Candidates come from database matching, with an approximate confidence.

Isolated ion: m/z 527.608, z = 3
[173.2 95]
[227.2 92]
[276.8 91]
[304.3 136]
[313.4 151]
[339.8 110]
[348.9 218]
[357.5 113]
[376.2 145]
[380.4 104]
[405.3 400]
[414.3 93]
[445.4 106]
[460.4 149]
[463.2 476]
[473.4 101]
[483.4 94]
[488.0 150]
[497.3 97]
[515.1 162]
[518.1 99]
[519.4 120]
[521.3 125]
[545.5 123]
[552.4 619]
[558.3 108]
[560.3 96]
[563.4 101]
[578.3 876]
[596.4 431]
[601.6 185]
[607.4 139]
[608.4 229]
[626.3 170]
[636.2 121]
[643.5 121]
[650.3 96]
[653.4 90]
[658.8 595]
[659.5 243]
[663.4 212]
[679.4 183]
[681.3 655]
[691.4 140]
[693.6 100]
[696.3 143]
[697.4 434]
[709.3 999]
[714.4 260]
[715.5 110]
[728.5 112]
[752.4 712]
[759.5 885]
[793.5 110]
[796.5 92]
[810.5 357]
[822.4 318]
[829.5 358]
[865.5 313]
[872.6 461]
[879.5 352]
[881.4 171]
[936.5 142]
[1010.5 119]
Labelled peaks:
- y(4), 376.2
- y(5), 463.2
- y(6), 578.3
- y(7), 709.3
- y(8), 822.4
- b(5), 483.4
- b(6), 596.4
- b(7), 759.5
- b(7)++, 380.4
- b(8), 872.6
- y(7)-H2O, 691.4
Assignment: TGKPVLYLMDSSGGR, 99%
Modifications: none | Calculated monoisotopic mass: 1579.8028 Da | Explained intensity: 32% | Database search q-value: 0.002 | Neutral mass: 1579.802 Da | Residues whose order the peaks leave open: T1-V5, S12-R15

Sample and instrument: Cell pellet bead-beaten in RIPA buffer; proteins separated on 3-8% Tris-acetate gel, silver-stained, sliced by size range, reduced, alkylated, trypsin-digested in gel; nanoLC-MS/MS on Orbitrap Fusion Lumos. Sample conditions: run type: fraction series; organism: Candidatus Nanohaloarchaeum antarcticus with Halorubrum lacusprofundi (enrichment co-culture); material: cells (whole cell protein extract); extract: SDS-PAGE gel slice, in-gel trypsin digest; fraction: gel slice 52-95 kDa. Enzymatic digestion was performed using trypsin. The mass spectrometer used for acquisition was Orbitrap Fusion Lumos. Low-resolution MS/MS; allow 0.5 m/z on fragment masses.